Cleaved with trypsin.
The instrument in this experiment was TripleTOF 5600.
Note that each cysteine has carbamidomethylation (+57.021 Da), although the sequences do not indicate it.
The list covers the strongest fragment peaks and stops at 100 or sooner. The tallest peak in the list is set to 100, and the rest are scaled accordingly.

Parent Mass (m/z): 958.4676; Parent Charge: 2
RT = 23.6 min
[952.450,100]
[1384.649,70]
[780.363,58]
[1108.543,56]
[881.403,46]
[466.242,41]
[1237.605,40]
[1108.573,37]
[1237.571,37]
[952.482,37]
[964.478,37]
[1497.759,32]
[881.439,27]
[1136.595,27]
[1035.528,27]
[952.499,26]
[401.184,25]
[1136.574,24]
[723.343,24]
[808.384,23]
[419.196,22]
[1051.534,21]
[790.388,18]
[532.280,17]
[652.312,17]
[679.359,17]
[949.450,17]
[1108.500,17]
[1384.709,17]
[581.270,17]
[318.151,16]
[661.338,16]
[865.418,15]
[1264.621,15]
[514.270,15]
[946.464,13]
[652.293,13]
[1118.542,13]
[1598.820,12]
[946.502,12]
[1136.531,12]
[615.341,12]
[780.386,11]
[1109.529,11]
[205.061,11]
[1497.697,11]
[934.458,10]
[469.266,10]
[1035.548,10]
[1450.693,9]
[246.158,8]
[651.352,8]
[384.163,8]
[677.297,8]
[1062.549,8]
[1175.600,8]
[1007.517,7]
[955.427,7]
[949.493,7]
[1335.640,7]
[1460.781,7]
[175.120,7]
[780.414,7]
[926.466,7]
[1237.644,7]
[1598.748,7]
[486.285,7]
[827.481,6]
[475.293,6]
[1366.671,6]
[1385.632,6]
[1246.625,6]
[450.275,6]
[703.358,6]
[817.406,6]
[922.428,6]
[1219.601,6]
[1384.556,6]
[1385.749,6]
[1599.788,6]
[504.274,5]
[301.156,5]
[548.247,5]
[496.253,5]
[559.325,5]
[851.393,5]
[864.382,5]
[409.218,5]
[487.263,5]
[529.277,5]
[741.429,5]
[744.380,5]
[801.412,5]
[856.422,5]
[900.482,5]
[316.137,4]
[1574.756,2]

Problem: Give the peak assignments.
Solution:
y(1): 175.120
b(2): 205.061
y(2): 246.158
b(3): 318.151
b(4)-18: 401.184
y(3): 409.218
b(4): 419.196
y(4): 466.242
int. LTLF: 475.293
b(5)-18: 514.270
b(5): 532.280
y(5): 581.270
a(6): 651.352
y(6): 652.312
b(6)-18: 661.338
b(6): 679.359
y(7): 723.343
y(8): 780.363
b(7)-18: 790.388
b(8)-64: 801.412
b(7): 808.384
y(17)^2: 856.422
y(9)-17: 864.382
b(8): 865.418
y(9): 881.403
b(9)-64: 900.482
precursor-64^2: 926.466
b(9)-18: 946.464
precursor-18^2: 949.450
y(10): 952.450
b(9): 964.478
b(10): 1035.528
y(11): 1051.534
y(12): 1108.543
a(11): 1108.573
b(11)-18: 1118.542
b(11): 1136.574
b(12)-18: 1175.600
y(13): 1237.571
b(13)-18: 1246.625
b(13): 1264.621
b(14): 1335.640
y(14): 1384.649
b(15): 1450.693
y(15): 1497.759

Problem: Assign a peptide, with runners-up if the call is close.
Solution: GM(ox)LTLFEGVATGAADGYAR
Estimated confidence: confident, 99%

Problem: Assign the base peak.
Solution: Ion y(10) is the peak at m/z 952.450: the last 10 residues (ATGAADGYAR), charge 1+.

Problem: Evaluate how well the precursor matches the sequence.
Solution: Taking 958.4646 as the calculated m/z, the error equals +3.2 ppm.